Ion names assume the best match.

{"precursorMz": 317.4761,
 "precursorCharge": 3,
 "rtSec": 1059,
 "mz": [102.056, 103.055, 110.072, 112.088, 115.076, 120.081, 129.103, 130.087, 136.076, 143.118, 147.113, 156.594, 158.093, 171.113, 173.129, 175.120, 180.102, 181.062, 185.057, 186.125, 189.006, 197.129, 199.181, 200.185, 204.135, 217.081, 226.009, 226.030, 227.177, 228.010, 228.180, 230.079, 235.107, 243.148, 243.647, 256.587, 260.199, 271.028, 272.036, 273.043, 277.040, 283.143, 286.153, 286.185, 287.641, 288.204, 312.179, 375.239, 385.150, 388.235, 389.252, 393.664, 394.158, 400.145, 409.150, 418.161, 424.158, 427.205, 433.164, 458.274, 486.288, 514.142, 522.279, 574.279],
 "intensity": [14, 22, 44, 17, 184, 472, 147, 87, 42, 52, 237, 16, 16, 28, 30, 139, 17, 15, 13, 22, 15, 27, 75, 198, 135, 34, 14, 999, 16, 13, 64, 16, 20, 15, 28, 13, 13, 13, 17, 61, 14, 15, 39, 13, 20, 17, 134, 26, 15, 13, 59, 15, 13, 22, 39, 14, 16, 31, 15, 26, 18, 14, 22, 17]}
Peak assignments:
  175.120 y1 +R
  312.179 y2 +H
  156.594 y2++
  427.205 y3 +D
  574.279 y4 +F
  287.641 y4++
  158.093 y1-NH3
  393.664 y6-NH3++
  110.072 imm. H
  112.088 imm. R-NH3
  120.081 imm. F
Possible sequences:
1. FNDFDHR: very likely, 95%
Precursor error: +2.4 ppm; Explained intensity: 23%; Bond coverage: 4 of 6; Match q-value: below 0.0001; Organism: Homo sapiens; Neutral mass: 949.406 Da

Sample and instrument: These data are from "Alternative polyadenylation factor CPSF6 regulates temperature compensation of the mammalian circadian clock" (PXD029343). Material from Homo sapiens was analysed. The protease here was trypsin. Setup: Q Exactive HF, HCD.